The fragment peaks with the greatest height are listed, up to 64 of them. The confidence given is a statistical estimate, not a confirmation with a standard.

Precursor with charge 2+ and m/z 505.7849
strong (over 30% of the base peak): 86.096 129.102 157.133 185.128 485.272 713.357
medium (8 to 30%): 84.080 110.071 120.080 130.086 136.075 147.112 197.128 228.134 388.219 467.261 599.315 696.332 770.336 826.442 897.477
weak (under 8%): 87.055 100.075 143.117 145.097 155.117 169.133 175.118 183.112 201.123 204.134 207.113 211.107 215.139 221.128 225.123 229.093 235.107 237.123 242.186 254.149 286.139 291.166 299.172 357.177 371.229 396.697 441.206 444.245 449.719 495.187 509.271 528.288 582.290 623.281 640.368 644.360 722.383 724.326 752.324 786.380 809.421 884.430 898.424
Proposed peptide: LAINNPPSGK
ID confidence: 0.99
Monoisotopic mass: 1009.5556 Da; Explained intensity: 70%; Backbone bonds with an ion: 9 of 9; Order not fixed by the main ion series: none
Annotated peaks: 147.11 -> y1+, 204.13 -> y2+, 291.17 -> y3+, 388.22 -> y4+, 485.27 -> y5+, 599.32 -> y6+, 713.36 -> y7+, 826.44 -> y8+, 897.48 -> y9+, 185.13 -> b2+, 129.10 -> y1-H2O+, 130.09 -> y1-NH3+, 467.26 -> y5-H2O+, 582.29 -> y6-NH3+, 696.33 -> y7-NH3+, 809.42 -> y8-NH3+, 509.27 -> b5-NH3+, 157.13 -> a2+, 228.13 -> int. IN, 229.09 -> int. NN, 299.17 -> int. AIN, 84.08 -> immonium K-NH3, 86.10 -> immonium L/I, 87.06 -> immonium N

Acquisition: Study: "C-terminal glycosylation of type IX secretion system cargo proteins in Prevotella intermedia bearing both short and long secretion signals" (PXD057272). In terms of species, the sample is from Prevotella intermedia ATCC 25611 = DSM 20706. The sample: strain: ATCC 25611; medium: brain-heart infusion and tryptic soy broth with hemin, vitamin K and cysteine; time: 24 h growth. The digest was prepared with trypsin. Acquisition was done on Orbitrap Fusion Lumos.